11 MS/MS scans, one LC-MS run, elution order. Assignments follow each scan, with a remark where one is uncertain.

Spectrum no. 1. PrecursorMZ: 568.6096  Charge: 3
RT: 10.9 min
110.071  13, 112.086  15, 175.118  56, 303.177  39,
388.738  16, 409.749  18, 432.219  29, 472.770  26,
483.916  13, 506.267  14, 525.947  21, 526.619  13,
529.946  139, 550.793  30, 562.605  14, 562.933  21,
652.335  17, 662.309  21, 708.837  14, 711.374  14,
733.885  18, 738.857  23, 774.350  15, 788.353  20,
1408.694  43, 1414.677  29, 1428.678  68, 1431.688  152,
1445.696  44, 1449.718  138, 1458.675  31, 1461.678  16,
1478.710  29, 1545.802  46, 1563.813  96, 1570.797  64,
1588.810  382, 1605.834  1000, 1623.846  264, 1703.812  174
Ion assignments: 175.118 (y(1)); 303.177 (y(3)); 432.219 (y(4)); 662.309 (y(6)); 409.749 (b(5)(2+)); 1458.675 (b(11)); 788.353 (y(8)-H3PO4); 472.770 (b(7)-H3PO4(2+)); 652.335 (b(10)-H3PO4(2+)); 562.605 (precursor-H2O(3+)); 562.933 (precursor-NH3(3+)); 1703.812 (precursor); 112.086 (imm. R-NH3)
Possible identities:
  (+304.21)-RGSGRGS(+79.97)TEEGAR	0.90
Modified residues: a TMTpro tag on the N-terminus and phosphorylation on S7
Intensity explained: 15%
Measured neutral mass: 1702.807 Da

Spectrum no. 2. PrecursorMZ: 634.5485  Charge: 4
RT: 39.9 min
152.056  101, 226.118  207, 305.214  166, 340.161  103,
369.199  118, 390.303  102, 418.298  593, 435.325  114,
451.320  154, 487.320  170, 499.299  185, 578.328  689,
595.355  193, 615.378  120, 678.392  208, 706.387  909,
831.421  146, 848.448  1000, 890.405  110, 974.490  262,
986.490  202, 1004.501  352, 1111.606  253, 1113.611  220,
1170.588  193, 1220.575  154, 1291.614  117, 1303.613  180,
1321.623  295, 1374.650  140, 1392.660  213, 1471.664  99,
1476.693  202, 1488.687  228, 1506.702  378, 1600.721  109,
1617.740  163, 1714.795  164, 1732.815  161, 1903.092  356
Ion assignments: 369.199 (y(3)); 848.448 (y(7)); 418.298 (b(1)); 578.328 (b(2)); 706.387 (b(3)); 831.421 (y(7)-NH3); 1004.501 (y(9)-H3PO4); 1220.575 (y(11)-H3PO4); 1321.623 (y(12)-H3PO4); 1392.660 (y(13)-H3PO4); 1506.702 (y(14)-H3PO4); 390.303 (a(1)); 678.392 (a(3)); 226.118 (QP internal); 340.161 (PQN internal); 305.214 (intact tag)
Possible identities:
  (+304.21)-LC(+57.02)QPQNATTDSS(+79.97)PPREHGR	0.80
  (+304.21)-LC(+57.02)QPQNATTDS(+79.97)SPPREHGR	0.20
Protein match: RNA polymerase II elongation factor ELL (Ell, O08856)
Measured neutral mass: 2534.165 Da

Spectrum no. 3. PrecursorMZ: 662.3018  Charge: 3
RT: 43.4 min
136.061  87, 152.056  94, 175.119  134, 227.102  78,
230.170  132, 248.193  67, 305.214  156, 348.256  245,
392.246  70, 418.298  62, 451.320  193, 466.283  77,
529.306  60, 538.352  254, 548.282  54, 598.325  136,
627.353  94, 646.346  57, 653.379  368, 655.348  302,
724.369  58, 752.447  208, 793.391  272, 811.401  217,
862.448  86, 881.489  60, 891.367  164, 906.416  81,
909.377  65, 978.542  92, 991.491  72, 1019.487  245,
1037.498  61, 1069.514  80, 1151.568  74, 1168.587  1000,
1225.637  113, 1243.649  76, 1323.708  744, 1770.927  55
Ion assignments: 451.320 (y(1)); 538.352 (y(2)); 653.379 (y(3)); 752.447 (y(4)); 881.489 (y(5)); 978.542 (y(6)); 392.246 (b(1)); 529.306 (b(2)); 598.325 (b(3)-H3PO4); 655.348 (b(4)-H3PO4); 909.377 (b(6)-H3PO4); 305.214 (intact tag)
Possible identities:
  (+304.21)-SHS(+79.97)GSS(+79.97)PEVDSK(+304.21)	0.60
  (+304.21)-SHSGS(+79.97)S(+79.97)PEVDSK(+304.21)	0.20
  (+304.21)-SHS(+79.97)GS(+79.97)SPEVDSK(+304.21)	0.20
Protein match: Serine/arginine repetitive matrix protein 2 (Srrm2, Q8BTI8)
Measured neutral mass: 1983.884 Da

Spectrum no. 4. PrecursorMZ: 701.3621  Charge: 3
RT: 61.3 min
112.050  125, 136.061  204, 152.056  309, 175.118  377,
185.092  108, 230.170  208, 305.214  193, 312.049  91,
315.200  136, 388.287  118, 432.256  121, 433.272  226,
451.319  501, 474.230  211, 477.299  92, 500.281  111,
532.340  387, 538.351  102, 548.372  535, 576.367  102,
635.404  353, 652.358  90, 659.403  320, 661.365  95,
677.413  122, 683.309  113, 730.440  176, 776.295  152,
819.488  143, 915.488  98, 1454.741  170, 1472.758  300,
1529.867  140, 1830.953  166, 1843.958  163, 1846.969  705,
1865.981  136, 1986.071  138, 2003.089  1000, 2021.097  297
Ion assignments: 175.118 (y(1)); 474.230 (y(4)); 433.272 (b(1)); 532.340 (b(2)); 432.256 (b(5)(2+)); 1472.758 (y(13)-H3PO4); 915.488 (b(14)-H3PO4(2+)); 305.214 (intact tag)
Possible identities:
  (+304.21)-QVPPHIELSRS(+79.97)PSDR	0.75
  (+304.21)-QVPPHIELS(+79.97)RSPSDR	0.15
Protein match: PALM2-AKAP2 fusion protein (Pakap, O54931)
Measured neutral mass: 2101.064 Da

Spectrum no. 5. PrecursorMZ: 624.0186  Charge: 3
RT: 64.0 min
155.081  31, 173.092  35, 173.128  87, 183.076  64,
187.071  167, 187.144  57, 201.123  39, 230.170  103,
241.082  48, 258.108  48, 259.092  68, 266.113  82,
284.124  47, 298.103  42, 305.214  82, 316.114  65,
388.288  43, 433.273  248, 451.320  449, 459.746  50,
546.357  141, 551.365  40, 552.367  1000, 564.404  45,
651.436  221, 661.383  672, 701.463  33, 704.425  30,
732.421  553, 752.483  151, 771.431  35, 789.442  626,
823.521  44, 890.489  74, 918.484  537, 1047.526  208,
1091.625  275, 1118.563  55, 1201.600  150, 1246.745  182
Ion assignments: 451.320 (y(1)); 552.367 (y(2)); 651.436 (y(3)); 752.483 (y(4)); 823.521 (y(5)); 433.273 (b(1)); 546.357 (b(2)); 661.383 (b(3)); 732.421 (b(4)); 789.442 (b(5)); 918.484 (b(6)); 1047.526 (b(7)); 1118.563 (b(8)); 771.431 (b(5)-H2O); 1201.600 (b(9)-H2O); 704.425 (a(4)); 890.489 (a(6)); 155.081 (AT-H2O internal); 173.092 (AT internal); 173.128 (TV-CO internal); 187.071 (DA internal); 201.123 (TV internal); 241.082 (EE-H2O internal); 258.108 (AGE internal); 259.092 (EE internal); 298.103 (GEE-H2O internal); 316.114 (GEE internal); 305.214 (intact tag)
Possible identities:
  (+304.21)-QLDAGEEATVTK(+304.21)	0.99
Modified residues: a TMTpro tag on the N-terminus and a TMTpro tag on K12
Intensity explained: 85%
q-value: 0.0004
Protein match: Prolyl 4-hydroxylase subunit alpha-2 (P4ha2, Q60716)
Measured neutral mass: 1869.034 Da

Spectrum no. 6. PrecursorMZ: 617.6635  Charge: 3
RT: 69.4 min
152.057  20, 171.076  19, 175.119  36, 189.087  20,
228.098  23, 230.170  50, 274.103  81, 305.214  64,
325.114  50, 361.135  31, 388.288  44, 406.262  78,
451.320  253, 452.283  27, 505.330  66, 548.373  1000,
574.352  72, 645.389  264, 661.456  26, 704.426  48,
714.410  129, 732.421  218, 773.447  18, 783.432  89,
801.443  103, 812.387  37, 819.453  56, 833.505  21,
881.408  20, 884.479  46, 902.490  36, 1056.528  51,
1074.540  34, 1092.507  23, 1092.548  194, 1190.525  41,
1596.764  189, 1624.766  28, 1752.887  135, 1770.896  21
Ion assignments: 451.320 (y(1)); 548.373 (y(2)); 661.456 (y(3)); 833.505 (y(5)); 406.262 (b(1)); 505.330 (b(2)); 1190.525 (b(9)); 574.352 (b(3)-H3PO4); 645.389 (b(4)-H3PO4); 732.421 (b(5)-H3PO4); 812.387 (b(5)-H2O); 819.453 (b(6)-H3PO4); 1092.548 (b(9)-H3PO4); 171.076 (ST-H2O internal); 189.087 (ST internal); 274.103 (TGD internal); 361.135 (STGD internal); 305.214 (intact tag)
Possible identities:
  (+304.21)-TVS(+79.97)ASSTGDLPK(+304.21)	0.95
Modified residues: a TMTpro tag on the N-terminus, phosphorylation on S3 and a TMTpro tag on K12
Intensity explained: 68%
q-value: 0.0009
Protein match: SRSF protein kinase 2 (Srpk2, O54781)
Measured neutral mass: 1849.969 Da

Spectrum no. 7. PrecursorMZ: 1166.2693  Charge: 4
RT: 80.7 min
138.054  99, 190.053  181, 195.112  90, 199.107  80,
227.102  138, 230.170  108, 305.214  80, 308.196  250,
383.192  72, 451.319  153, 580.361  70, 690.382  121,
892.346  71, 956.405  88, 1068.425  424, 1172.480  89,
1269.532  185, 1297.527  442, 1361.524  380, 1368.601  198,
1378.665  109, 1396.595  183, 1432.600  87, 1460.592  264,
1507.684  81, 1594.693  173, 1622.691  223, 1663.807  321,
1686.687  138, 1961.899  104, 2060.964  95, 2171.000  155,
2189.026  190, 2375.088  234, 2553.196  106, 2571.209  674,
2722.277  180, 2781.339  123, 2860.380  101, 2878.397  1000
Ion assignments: 451.319 (y(1)); 580.361 (y(2)); 1378.665 (y(10)); 1663.807 (y(12)); 190.053 (b(1)); 892.346 (b(7)); 1361.524 (b(11)); 1460.592 (b(12)); 1686.687 (b(14)); 1961.899 (y(15)-H3PO4); 2060.964 (y(16)-H3PO4); 2189.026 (y(17)-H3PO4); 2375.088 (y(19)-H3PO4); 2571.209 (y(21)-H3PO4); 2781.339 (y(23)-H3PO4); 2878.397 (y(24)-H3PO4); 1297.527 (b(11)-CH4SO); 1396.595 (b(12)-CH4SO); 1622.691 (b(14)-CH4SO); 1432.600 (a(12)); 195.112 (PP internal); 199.107 (PE-CO internal); 227.102 (PE internal); 308.196 (PPL internal); 383.192 (PVAD internal); 305.214 (intact tag)
Possible identities:
  (+42.01)-M(+15.99)DTSENRPENEVPEPPLPVADQVS(+79.97)NDERPEGGAEEEEK(+304.21)	0.90
Modified residues: acetylation on the N-terminus, oxidation on M1, phosphorylation on S24 and a TMTpro tag on K38
Intensity explained: 73%
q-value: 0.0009
Protein match: Apoptotic chromatin condensation inducer in the nucleus (Acin1, Q9JIX8)
Measured neutral mass: 4661.048 Da

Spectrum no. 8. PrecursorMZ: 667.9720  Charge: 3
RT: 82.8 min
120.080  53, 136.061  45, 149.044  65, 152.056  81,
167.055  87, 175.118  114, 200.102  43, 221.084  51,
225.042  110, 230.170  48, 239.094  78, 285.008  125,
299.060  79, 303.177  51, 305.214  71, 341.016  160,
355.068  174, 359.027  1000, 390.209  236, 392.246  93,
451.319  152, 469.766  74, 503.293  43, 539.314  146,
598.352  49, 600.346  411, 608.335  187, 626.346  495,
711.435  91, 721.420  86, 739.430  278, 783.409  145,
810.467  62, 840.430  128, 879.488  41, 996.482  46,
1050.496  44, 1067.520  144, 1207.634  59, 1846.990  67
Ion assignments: 175.118 (y(1)); 303.177 (y(2)); 390.209 (y(3)); 503.293 (y(4)); 600.346 (y(5)); 392.246 (b(1)); 539.314 (b(2)); 626.346 (b(3)); 739.430 (b(4)); 810.467 (b(5)); 783.409 (y(7)-H3PO4); 840.430 (y(8)-H3PO4); 608.335 (b(3)-H2O); 721.420 (b(4)-H2O); 879.488 (b(6)-H3PO4); 598.352 (a(3)); 711.435 (a(4)); 120.080 (imm. F); 305.214 (intact tag)
Possible identities:
  (+304.21)-SFSLAS(+79.97)SGNS(+79.97)PISQR	0.60
  (+304.21)-SFSLASS(+79.97)GNS(+79.97)PISQR	0.35
Protein match: Oxysterol-binding protein-related protein 11 (Osbpl11, Q8CI95)
Measured neutral mass: 2000.894 Da

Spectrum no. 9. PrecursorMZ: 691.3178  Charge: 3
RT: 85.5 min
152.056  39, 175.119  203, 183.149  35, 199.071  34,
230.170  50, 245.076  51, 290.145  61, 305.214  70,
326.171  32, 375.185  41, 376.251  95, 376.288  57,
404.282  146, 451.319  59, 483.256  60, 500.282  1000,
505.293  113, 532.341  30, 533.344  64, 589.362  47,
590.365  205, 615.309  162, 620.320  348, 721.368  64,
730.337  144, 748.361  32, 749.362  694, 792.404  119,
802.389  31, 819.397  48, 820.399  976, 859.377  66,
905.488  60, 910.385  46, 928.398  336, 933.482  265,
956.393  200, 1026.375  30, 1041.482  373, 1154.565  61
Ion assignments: 175.119 (y(1)); 290.145 (y(2)); 500.282 (y(4)); 615.309 (y(5)); 730.337 (y(6)); 859.377 (y(7)); 1026.375 (y(8)); 376.251 (b(1)); 505.293 (b(2)); 620.320 (b(3)); 749.362 (b(4)); 820.399 (b(5)); 933.482 (b(6)); 483.256 (y(4)-NH3); 928.398 (y(8)-H3PO4); 1041.482 (y(9)-H3PO4); 1154.565 (y(10)-H3PO4); 802.389 (b(5)-H2O); 721.368 (a(4)); 792.404 (a(5)); 905.488 (a(6)); 245.076 (ED internal); 326.171 (DPI internal); 305.214 (intact tag)
Possible identities:
  (+304.21)-AEDEALLS(+79.97)EDDPIDR	0.99
Modified residues: a TMTpro tag on the N-terminus and phosphorylation on S8
Intensity explained: 83%
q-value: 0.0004
Protein match: Neurogenic locus notch homolog protein 2 (Notch2, O35516)
Measured neutral mass: 2070.932 Da

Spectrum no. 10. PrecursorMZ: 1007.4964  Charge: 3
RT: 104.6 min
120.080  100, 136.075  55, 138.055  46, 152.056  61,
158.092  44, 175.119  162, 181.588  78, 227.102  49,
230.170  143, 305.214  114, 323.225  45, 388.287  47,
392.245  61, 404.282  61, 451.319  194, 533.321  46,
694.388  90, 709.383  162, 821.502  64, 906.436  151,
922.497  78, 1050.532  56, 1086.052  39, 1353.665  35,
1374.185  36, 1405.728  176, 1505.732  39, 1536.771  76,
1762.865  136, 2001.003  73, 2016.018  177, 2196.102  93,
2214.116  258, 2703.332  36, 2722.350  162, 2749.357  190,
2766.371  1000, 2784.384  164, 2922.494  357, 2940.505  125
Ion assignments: 175.119 (y(1)); 694.388 (y(6)); 922.497 (y(8)); 1405.728 (y(13)); 1536.771 (y(14)); 1762.865 (y(16)); 2016.018 (y(18)); 2214.116 (y(20)); 392.245 (b(1)); 158.092 (y(1)-NH3); 2196.102 (y(20)-H2O); 709.383 (b(4)-H3PO4); 2001.003 (b(16)-H3PO4); 1050.532 (b(17)-H3PO4(2+)); 120.080 (imm. F); 305.214 (intact tag)
Possible identities:
  (+304.21)-STFS(+79.97)PTPRPEMPGTVEVESTFLAR	0.80
  (+304.21)-STFSPT(+79.97)PRPEMPGTVEVESTFLAR	0.05
  none of these	0.15
Protein match: PHD finger protein 3 (Phf3, B2RQG2)
Measured neutral mass: 3019.467 Da

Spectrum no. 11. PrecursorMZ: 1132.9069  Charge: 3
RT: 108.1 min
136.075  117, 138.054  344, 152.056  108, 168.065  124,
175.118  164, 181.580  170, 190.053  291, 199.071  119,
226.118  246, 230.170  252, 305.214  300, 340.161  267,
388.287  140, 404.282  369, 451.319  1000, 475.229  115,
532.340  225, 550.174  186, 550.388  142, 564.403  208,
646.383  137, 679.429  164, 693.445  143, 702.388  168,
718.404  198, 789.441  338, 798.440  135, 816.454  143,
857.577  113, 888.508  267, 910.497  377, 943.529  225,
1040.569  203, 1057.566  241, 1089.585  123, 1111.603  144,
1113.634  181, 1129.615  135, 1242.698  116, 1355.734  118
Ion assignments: 175.118 (y(1)); 702.388 (y(7)); 943.529 (y(9)); 1113.634 (y(11)); 1355.734 (y(13)); 404.282 (b(1)); 532.340 (b(2)); 646.383 (b(3)); 798.440 (y(8)-NH3); 816.454 (b(5)-H3PO4); 1129.615 (b(8)-H3PO4); 1242.698 (b(9)-H3PO4); 305.214 (intact tag)
Possible identities:
  (+304.21)-VQNTS(+79.97)LEAIVQNASSDNQGIQLSAVQAAR	0.60
  (+304.21)-VQNT(+79.97)SLEAIVQNASSDNQGIQLSAVQAAR	0.25
Protein match: Importin subunit alpha-3 (Kpna4, O35343)
Measured neutral mass: 3395.699 Da

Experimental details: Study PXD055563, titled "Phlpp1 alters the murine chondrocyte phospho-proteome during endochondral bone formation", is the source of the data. Source organism: Mus musculus. Conditions of this sample: material: chondrocytes; extract: phosphopeptide enriched (Fe-NTA); fraction: 07. Proteolysis was carried out with trypsin. The mass spectrometer was Orbitrap Fusion Lumos.